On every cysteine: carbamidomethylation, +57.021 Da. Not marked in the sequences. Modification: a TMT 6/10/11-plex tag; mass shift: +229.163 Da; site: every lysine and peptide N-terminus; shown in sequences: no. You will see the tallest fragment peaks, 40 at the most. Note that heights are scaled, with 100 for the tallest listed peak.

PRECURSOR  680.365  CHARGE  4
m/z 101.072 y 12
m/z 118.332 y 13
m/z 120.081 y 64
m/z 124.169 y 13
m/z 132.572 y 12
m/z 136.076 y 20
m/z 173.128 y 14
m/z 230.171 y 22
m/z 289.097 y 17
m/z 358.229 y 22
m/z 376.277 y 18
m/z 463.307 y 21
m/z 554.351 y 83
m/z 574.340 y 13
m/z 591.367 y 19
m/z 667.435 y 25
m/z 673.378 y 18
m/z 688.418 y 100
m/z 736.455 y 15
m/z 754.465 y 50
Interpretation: GAPVISLGQCQTQIGGSFPQSK
Estimated probability: 90%
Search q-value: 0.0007 | From protein: Pentraxin family member (apcs, A0A8M1Q134) | Location: 153-174 | Stretches of unproven order: G1-A2, P3-V4, L7-F18
Ion assignments: y4 at 688.418 | b4 at 554.351 | F immonium at 120.081 | b6 at 754.465 | b5 at 667.435 | tag ion at 230.171 | b2 at 358.229 | y2 at 463.307 | y3 at 591.367 | y1 at 376.277 | int. QC at 289.097 | b6-18 at 736.455 | y3-17 at 574.340 | Q immonium at 101.072

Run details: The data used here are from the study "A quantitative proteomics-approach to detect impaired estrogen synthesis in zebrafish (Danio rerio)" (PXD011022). The sample is from Danio rerio. Experimental condition: material: liver; time: 21 days exposure. The proteins underwent trypsin digestion. Measurements were performed with Q Exactive as the instrument.